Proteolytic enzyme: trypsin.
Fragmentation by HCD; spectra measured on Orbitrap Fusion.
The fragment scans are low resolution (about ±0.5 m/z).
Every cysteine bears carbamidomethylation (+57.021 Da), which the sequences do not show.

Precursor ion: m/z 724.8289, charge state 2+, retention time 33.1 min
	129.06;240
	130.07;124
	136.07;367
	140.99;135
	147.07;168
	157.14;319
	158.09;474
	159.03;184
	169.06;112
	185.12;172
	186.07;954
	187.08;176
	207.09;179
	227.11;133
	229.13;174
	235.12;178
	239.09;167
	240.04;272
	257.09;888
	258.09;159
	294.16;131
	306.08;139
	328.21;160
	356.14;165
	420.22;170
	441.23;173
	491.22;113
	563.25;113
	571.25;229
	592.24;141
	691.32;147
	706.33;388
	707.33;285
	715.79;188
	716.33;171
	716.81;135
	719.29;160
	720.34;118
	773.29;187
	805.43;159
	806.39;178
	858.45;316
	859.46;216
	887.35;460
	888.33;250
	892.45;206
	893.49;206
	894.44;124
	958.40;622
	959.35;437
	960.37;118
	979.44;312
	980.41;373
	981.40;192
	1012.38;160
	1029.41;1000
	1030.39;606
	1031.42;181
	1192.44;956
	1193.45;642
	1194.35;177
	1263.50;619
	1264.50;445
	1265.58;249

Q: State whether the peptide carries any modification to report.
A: The answer is no.

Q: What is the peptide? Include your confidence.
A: NAAYAANSDNYFK (99%)

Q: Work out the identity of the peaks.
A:
| m/z | ion |
|---|---|
| 1029.41 | y9 |
| 1192.44 | y10 |
| 186.07 | b2 |
| 257.09 | b3 |
| 1193.45 | y10 13C |
| 958.40 | y8 |
| 1263.50 | y11 |
| 1030.39 | y9 13C |
| 158.09 | a2 |
| 887.35 | y7 |
| 1264.50 | y11 13C |
| 959.35 | y8 13C |
| 136.07 | imm(Y) |
| 240.04 | b3-NH3 |
| 888.33 | y7 13C |
| 129.06 | y1-H2O |
| 571.25 | y4 |
| 715.79 | precursor-H2O++ |
| 773.29 | y6 |
| 229.13 | a3 |
| 420.22 | b4 |
| 147.07 | y1 |
| 239.09 | b3-H2O |
| 1012.38 | y9-NH3 |
| 294.16 | y2 |
| 491.22 | b5 |
| 169.06 | b2-NH3 |

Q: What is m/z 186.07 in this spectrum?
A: What appears at m/z 186.07 is b2, namely the first 2 residues (NA), charge 1+.

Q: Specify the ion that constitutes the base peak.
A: That peak, m/z 1029.41, is y9: the last 9 residues (AANSDNYFK), charge 1+.